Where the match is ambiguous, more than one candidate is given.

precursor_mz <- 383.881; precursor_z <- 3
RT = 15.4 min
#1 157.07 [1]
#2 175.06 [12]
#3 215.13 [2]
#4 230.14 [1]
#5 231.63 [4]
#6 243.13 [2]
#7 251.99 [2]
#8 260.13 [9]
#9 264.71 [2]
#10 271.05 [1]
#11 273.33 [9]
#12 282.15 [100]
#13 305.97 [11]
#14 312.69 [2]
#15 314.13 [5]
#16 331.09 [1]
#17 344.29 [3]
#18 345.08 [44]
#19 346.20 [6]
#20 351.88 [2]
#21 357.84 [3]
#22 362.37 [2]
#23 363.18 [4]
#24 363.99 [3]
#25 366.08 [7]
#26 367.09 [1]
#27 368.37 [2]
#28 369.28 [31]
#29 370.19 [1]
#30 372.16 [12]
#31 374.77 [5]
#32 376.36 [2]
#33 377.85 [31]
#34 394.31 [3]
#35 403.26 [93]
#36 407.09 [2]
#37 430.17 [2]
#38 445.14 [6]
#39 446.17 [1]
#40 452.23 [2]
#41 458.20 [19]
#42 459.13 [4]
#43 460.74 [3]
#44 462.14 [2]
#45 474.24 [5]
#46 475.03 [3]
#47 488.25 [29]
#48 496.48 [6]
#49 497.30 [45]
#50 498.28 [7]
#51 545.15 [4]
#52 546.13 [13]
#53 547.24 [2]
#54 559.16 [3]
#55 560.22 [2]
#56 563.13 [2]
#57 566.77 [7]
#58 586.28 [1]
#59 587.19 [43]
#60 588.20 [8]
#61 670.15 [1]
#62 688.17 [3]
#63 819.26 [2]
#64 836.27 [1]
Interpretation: [TMT6plex]-DLETMRR
Reliability: secure, 99%
Elemental formula: C44[13C]4H85N14[15N]O15S
Organism: Homo sapiens
Measured neutral mass: 1148.621 Da
Order taken from the database: M5-R6
What each peak is: y1 (175.06), y4-H2O(2+) (273.33), y4(2+) (282.15), y2-NH3 (314.13), b1 (345.08), precursor-H2O(3+) (377.85), y6(2+) (403.26), y3-NH3 (445.14), y3-NH3+i (446.17), b2 (458.20), b2+i (459.13), b6(2+) (488.25), y4-NH3 (546.13), y4-NH3+i (547.24), a3 (559.16), y4 (563.13), b3 (587.19), b3+i (588.20), b4 (688.17)

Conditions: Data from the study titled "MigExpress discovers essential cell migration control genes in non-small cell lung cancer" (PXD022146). The origin of the sample is Homo sapiens. The sample: material: cultured cells (cell lysate); medium: RPMI with 10% FBS. Proteins were subjected to digestion with trypsin. Acquisition: CID on Orbitrap Fusion Lumos. MS2 resolution: low (0.5 m/z tolerance).